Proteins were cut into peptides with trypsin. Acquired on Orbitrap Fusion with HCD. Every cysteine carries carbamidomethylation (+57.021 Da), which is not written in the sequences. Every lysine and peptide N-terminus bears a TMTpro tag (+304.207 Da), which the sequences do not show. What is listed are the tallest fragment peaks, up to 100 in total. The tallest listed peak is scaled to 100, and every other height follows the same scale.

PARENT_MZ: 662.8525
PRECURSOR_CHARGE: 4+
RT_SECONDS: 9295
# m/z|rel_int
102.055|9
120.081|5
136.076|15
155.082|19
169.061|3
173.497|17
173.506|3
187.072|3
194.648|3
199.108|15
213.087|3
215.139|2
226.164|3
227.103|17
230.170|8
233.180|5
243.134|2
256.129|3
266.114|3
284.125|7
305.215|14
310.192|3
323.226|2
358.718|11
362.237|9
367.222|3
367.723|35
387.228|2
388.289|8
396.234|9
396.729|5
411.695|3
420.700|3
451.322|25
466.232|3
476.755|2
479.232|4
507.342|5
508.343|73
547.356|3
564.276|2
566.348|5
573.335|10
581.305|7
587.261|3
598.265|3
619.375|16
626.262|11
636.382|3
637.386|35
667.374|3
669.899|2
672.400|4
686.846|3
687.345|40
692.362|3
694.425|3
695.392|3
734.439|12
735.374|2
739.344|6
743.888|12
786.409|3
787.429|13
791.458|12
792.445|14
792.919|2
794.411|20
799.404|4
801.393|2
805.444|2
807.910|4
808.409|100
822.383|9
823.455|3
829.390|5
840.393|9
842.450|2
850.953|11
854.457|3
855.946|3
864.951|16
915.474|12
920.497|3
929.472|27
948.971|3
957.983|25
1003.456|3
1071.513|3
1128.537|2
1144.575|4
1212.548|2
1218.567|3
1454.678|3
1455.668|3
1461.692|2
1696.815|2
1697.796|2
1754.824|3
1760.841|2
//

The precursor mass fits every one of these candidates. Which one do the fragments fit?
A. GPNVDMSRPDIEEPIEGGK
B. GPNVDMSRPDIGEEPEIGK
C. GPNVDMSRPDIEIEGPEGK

Candidate C: GPNVDMSRPDIEIEGPEGK. Matched b and y ion counts: 11 for A, 10 for B and 20 for C.

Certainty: firm
Annotation: 451.322 [y1]; 226.164 [y1++]; 508.343 [y2]; 637.386 [y3]; 734.439 [y4]; 367.723 [y4++]; 791.458 [y5]; 396.234 [y5++]; 920.497 [y6]; 362.237 [b1]; 573.335 [b3]; 672.400 [b4]; 787.429 [b5]; 581.305 [b8++]; 687.345 [b10++]; 743.888 [b11++]; 808.409 [b12++]; 864.951 [b13++]; 929.472 [b14++]; 957.983 [b15++]; 619.375 [y3-H2O]; 310.192 [y3-H2O++]; 358.718 [y4-H2O++]; 387.228 [y5-H2O++]; 1144.575 [b8-NH3]; 735.374 [b11-NH3++]; 799.404 [b12-H2O++]; 855.946 [b13-H2O++]; 948.971 [b15-H2O++]; 155.082 [internal-GP]; 169.061 [internal-EG-H2O]; 187.072 [internal-EG]; 199.108 [internal-PE-CO]; 213.087 [internal-PD]; 215.139 [internal-IE-CO]; 227.103 [internal-PE]; 243.134 [internal-IE]; 266.114 [internal-EGP-H2O]; 284.125 [internal-EGP]; 102.055 [Imm-E]; 305.215 [cleaved tag]